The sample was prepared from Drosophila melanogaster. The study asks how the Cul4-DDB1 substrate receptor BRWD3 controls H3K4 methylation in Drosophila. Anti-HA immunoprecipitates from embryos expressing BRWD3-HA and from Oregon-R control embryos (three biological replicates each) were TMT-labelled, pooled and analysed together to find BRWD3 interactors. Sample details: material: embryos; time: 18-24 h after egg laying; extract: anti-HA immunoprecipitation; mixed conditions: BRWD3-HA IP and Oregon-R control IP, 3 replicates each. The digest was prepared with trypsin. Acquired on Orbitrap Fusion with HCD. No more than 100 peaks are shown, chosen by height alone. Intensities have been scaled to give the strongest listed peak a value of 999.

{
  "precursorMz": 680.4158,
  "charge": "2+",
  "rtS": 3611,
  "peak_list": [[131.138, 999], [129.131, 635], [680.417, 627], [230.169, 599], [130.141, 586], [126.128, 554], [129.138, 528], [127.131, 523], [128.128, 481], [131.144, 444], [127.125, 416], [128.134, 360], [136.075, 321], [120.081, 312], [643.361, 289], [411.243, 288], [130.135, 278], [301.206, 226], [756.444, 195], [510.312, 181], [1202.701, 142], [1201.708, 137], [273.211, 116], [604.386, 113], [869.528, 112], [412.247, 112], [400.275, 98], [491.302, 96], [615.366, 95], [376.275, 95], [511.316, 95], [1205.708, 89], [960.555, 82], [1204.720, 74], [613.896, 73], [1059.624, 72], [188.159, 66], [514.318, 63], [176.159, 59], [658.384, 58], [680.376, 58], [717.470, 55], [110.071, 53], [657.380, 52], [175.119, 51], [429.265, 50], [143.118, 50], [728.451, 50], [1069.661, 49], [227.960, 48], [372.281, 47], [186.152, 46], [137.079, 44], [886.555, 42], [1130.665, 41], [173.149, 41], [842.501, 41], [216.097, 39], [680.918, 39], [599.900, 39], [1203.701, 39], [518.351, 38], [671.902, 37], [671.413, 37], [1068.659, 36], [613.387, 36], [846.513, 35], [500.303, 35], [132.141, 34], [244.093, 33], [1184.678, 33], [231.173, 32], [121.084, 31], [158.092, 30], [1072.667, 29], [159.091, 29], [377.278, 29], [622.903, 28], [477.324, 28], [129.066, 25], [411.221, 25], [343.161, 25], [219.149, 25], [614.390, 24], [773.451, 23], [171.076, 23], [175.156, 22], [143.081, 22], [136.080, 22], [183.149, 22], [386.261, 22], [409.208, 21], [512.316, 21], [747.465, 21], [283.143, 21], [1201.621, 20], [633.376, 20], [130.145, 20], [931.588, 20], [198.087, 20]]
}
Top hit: [+229.1629]-AVNEILK[+229.1629]D
Match probability: 0.99
Other contenders: none
PTMs: a TMT 6/10/11-plex tag on the N-terminus and a TMT 6/10/11-plex tag on K7; Molecular formula: C55[13C]8H108N12[15N]2O18; Calculated mass: 1358.8175 Da; Backbone bonds with an ion: 7 of 7; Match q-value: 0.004; Protein's organism: Drosophila melanogaster; Measured neutral mass: 1358.817 Da
Identified fragments: [(126.128, "reporter"), (127.125, "reporter"), (127.131, "reporter"), (128.128, "reporter"), (128.134, "reporter"), (129.131, "reporter"), (129.138, "reporter"), (130.135, "reporter"), (130.141, "reporter"), (130.145, "reporter"), (131.138, "reporter"), (131.144, "reporter"), (132.141, "reporter iso1"), (230.169, "cleaved tag"), (231.173, "cleaved tag iso1"), (273.211, "a1"), (301.206, "b1"), (343.161, "internal-VNE"), (372.281, "a2"), (400.275, "b2"), (491.302, "y2"), (514.318, "b3"), (604.386, "y3"), (613.896, "b7(2+)"), (615.366, "a4"), (643.361, "b4"), (671.413, "parent-18(2+)"), (671.902, "parent-17(2+)"), (680.417, "parent(2+)"), (680.918, "parent(2+) iso1"), (717.470, "y4"), (728.451, "a5"), (756.444, "b5"), (846.513, "y5"), (869.528, "b6"), (960.555, "y6"), (1059.624, "y7")]